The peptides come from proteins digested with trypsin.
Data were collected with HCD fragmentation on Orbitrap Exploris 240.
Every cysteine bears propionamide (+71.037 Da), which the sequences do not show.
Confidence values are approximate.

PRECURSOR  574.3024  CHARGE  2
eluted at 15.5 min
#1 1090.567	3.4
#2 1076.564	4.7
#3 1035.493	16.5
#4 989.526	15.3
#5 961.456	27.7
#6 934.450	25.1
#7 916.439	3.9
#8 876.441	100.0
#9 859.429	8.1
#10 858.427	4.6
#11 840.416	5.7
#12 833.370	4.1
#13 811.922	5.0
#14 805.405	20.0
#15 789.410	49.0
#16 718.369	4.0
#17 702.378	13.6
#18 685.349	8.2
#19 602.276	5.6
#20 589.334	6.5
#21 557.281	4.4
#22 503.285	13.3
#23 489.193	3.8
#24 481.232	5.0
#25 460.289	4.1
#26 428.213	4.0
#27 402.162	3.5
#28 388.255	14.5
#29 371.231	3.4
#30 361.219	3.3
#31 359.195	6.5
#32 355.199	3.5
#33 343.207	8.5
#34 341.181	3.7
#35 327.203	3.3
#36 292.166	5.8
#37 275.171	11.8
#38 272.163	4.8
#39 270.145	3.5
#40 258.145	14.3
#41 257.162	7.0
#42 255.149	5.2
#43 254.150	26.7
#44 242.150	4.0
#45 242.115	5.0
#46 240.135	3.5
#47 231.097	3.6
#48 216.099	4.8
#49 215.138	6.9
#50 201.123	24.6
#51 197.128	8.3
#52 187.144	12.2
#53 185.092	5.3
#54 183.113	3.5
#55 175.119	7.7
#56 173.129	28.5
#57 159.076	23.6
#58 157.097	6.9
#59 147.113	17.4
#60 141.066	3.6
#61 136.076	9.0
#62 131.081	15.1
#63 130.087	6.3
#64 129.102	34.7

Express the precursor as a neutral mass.
First m/z − 1.00728, then × 2: 1146.590 Da.

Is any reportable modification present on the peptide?
No, none to report.

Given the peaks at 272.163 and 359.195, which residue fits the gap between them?
Observed difference: 87.032. Matching residue: serine (S). Residue mass: 87.032.

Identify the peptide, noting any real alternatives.
ASLSSQADLQK [99%]

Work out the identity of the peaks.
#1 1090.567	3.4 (?)
#2 1076.564	4.7 (y10)
#3 1035.493	16.5 (?)
#4 989.526	15.3 (y9)
#5 961.456	27.7 (?)
#6 934.450	25.1 (?)
#7 916.439	3.9 (?)
#8 876.441	100.0 (y8)
#9 859.429	8.1 (?)
#10 858.427	4.6 (y8-H2O)
#11 840.416	5.7 (?)
#12 833.370	4.1 (?)
#13 811.922	5.0 (?)
#14 805.405	20.0 (?)
#15 789.410	49.0 (y7)
#16 718.369	4.0 (?)
#17 702.378	13.6 (y6)
#18 685.349	8.2 (y6-NH3)
#19 602.276	5.6 (?)
#20 589.334	6.5 (?)
#21 557.281	4.4 (?)
#22 503.285	13.3 (y4)
#23 489.193	3.8 (?)
#24 481.232	5.0 (?)
#25 460.289	4.1 (?)
#26 428.213	4.0 (b5-H2O)
#27 402.162	3.5 (int(SQAD))
#28 388.255	14.5 (y3)
#29 371.231	3.4 (y3-NH3)
#30 361.219	3.3 (?)
#31 359.195	6.5 (b4)
#32 355.199	3.5 (?)
#33 343.207	8.5 (?)
#34 341.181	3.7 (b4-H2O)
#35 327.203	3.3 (?)
#36 292.166	5.8 (?)
#37 275.171	11.8 (y2)
#38 272.163	4.8 (b3)
#39 270.145	3.5 (?)
#40 258.145	14.3 (y2-NH3)
#41 257.162	7.0 (y2-H2O)
#42 255.149	5.2 (?)
#43 254.150	26.7 (b3-H2O)
#44 242.150	4.0 (int(LQ))
#45 242.115	5.0 (?)
#46 240.135	3.5 (?)
#47 231.097	3.6 (?)
#48 216.099	4.8 (int(SQ))
#49 215.138	6.9 (?)
#50 201.123	24.6 (int(SL))
#51 197.128	8.3 (?)
#52 187.144	12.2 (?)
#53 185.092	5.3 (?)
#54 183.113	3.5 (int(SL-H2O))
#55 175.119	7.7 (?)
#56 173.129	28.5 (int(SL-CO))
#57 159.076	23.6 (b2)
#58 157.097	6.9 (?)
#59 147.113	17.4 (y1)
#60 141.066	3.6 (b2-H2O)
#61 136.076	9.0 (?)
#62 131.081	15.1 (a2)
#63 130.087	6.3 (y1-NH3)
#64 129.102	34.7 (y1-H2O)